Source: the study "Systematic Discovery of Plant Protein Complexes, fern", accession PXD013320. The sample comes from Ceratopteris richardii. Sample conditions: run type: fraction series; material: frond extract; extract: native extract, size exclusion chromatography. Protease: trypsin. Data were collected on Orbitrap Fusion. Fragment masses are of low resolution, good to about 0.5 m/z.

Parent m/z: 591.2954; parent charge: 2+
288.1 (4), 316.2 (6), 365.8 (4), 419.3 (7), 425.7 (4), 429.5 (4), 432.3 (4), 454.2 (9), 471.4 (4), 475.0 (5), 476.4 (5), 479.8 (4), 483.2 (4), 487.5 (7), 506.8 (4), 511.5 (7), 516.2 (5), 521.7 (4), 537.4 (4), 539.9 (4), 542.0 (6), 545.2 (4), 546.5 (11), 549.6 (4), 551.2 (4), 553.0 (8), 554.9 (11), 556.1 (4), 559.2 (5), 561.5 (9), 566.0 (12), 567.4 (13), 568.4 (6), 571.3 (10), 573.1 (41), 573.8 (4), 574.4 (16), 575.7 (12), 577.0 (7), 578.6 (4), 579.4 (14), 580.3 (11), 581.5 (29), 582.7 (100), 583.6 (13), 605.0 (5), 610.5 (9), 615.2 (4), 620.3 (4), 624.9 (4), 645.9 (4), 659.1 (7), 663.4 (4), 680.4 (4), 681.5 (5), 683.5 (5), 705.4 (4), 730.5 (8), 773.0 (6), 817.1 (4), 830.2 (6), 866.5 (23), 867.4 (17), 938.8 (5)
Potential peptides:
  WEDALISYGK [90%]
Modified residues: none
Theoretical neutral mass: 1180.5764 Da
Precursor mass error: -0.2 ppm
Matched intensity: 29%
Backbone bonds with an ion: 4 of 9
Protein's organism: Ceratopteris richardii
Neutral mass: 1180.576 Da
Matched peaks: 288.1 = a2, 316.2 = b2, 454.2 = y4, 567.4 = y5, 568.4 = y5+i, 582.7 = precursor-H2O²⁺, 615.2 = b5, 663.4 = y6-NH3, 680.4 = y6, 866.5 = y8